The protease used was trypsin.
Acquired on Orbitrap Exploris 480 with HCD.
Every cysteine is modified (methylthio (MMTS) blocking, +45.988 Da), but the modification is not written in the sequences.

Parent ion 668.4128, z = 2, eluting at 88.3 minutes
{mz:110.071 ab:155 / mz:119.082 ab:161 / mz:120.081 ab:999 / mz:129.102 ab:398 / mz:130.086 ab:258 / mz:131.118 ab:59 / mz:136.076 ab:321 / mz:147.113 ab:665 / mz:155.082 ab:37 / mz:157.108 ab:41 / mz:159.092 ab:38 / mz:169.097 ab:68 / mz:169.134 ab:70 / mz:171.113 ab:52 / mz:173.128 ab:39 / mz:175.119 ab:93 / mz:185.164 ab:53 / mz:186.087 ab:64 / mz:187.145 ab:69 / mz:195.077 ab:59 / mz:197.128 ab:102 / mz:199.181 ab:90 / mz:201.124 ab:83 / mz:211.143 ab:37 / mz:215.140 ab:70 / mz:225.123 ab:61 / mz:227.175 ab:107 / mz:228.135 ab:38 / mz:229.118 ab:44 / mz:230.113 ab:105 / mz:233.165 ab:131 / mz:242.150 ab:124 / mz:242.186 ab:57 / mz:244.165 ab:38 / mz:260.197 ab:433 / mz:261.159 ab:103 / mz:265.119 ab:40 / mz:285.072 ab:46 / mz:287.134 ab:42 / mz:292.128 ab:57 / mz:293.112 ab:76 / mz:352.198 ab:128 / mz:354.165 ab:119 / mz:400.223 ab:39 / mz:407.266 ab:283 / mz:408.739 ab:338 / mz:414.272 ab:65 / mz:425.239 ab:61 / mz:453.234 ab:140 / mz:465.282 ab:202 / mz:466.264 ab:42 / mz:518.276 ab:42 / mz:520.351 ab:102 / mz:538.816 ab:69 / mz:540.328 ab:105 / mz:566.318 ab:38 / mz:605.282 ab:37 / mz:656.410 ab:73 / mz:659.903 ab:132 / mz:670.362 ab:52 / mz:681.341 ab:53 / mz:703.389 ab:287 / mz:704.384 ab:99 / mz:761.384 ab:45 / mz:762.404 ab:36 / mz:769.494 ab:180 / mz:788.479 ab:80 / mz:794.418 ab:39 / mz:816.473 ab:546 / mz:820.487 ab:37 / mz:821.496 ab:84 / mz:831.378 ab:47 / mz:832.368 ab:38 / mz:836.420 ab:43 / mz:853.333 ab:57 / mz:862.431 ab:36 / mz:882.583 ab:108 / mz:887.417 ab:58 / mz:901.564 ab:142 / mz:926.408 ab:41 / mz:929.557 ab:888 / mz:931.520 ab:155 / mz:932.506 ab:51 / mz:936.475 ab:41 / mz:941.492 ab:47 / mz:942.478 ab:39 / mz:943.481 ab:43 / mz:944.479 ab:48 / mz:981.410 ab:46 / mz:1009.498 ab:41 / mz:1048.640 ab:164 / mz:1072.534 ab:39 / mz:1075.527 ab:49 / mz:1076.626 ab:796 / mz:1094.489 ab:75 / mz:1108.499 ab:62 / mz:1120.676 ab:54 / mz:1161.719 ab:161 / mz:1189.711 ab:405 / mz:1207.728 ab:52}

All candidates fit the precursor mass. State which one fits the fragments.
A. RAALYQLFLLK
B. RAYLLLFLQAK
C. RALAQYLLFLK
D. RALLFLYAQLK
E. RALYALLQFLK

C, i.e. RALAQYLLFLK.

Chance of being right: 99%
Ions assigned: 147.11 (y(1)), 260.20 (y(2)), 407.27 (y(3)), 520.35 (y(4)), 540.33 (b(5)), 703.39 (b(6)), 352.20 (b(6)++), 816.47 (b(7)), 408.74 (b(7)++), 929.56 (b(8)), 465.28 (b(8)++), 1076.63 (b(9)), 538.82 (b(9)++), 1189.71 (b(10)), 129.10 (y(1)-H2O), 130.09 (y(1)-NH3), 242.19 (y(2)-H2O), 400.22 (b(7)-NH3++), 788.48 (a(7)), 901.56 (a(8)), 1161.72 (a(10)), 659.90 (precursor-NH3++), 199.18 (internal-LL-CO), 227.18 (internal-LL), 233.17 (internal-LF-CO), 261.16 (internal-LF), 292.13 (internal-QY), 120.08 (imm(F)), 136.08 (imm(Y))